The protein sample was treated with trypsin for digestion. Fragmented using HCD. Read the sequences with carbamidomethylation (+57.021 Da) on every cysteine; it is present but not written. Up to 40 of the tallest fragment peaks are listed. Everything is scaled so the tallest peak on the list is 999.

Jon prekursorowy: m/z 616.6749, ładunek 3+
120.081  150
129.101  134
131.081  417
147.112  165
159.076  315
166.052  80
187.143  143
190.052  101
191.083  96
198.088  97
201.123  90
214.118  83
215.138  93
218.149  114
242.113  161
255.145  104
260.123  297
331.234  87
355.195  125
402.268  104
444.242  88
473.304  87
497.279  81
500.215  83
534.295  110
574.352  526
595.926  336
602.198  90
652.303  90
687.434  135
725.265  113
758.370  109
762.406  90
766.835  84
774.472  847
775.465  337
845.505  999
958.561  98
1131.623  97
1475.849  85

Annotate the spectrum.
147.112 [y1 +K], 218.149 [y2 +A], 331.234 [y3 +L], 402.268 [y4 +A], 473.304 [y5 +A], 574.352 [y6 +T], 687.434 [y7 +L], 774.472 [y8 +S], 845.505 [y9 +A], 159.076 [b2 +SA], 260.123 [b3 +T], 129.101 [y1-H2O], 201.123 [y2-NH3], 242.113 [b3-H2O], 355.195 [b4-H2O], 758.370 [b9-H2O], 131.081 [a2], 187.143 [internal TL-CO], 215.138 [internal TL]

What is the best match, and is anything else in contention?
SATLSGSATNLASLTAALAK
P(correct): 99%
Competing matches: none

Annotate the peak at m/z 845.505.
Ion: y9. m/z: 845.505. Corresponds to the last 9 residues (ASLTAALAK), charge 1+.

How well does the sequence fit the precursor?
The theoretical m/z is 616.6739, which gives an error of +1.5 ppm.